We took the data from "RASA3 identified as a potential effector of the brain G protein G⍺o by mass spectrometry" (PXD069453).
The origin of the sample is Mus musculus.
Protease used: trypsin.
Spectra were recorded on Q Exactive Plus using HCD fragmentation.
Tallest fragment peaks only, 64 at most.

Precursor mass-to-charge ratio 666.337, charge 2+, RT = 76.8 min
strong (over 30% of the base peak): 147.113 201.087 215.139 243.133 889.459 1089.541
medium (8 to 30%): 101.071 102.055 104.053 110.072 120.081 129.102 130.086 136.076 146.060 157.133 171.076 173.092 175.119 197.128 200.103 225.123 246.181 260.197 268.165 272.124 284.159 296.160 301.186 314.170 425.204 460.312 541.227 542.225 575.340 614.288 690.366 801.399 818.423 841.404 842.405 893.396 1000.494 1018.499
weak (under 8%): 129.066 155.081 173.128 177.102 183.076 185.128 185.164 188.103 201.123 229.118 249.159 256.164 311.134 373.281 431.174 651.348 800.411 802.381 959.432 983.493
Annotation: a2 at 215.139, y8 at 889.459, internal AE at 201.087, y10 at 1089.541, b2 at 243.133, y1 at 147.113, y6 at 690.366, y9 at 1018.499, y7 at 818.423, a1 at 102.055, y1-H2O at 129.102, b3-H2O at 296.160, y1-NH3 at 130.086, y4 at 460.312, y7-NH3 at 801.399, y2 at 260.197, y5 at 575.340, internal AE-CO at 173.092, internal AEA at 272.124, b2-H2O at 225.123, b3 at 314.170, b4-H2O at 425.204, y9-H2O at 1000.494, immonium Q at 101.071, internal AQ at 200.103, internal LA-CO at 157.133, y3 at 373.281, internal SI at 201.123, y7-H2O at 800.411, internal AE-H2O at 183.076, internal LA at 185.128, internal SI-CO at 173.128, internal DDSI at 431.174
Best candidate: ELAEAQDDSILK
Chance of being right: 0.99
PTMs: none
Formula: C56H94N14O23
Intensity explained: 68%
Bond coverage: 10 of 11
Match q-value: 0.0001
From protein: ATP synthase F(0) complex subunit e, mitochondrial (Atp5me, Q06185)
Protein positions: 60-71
Taxon: Mus musculus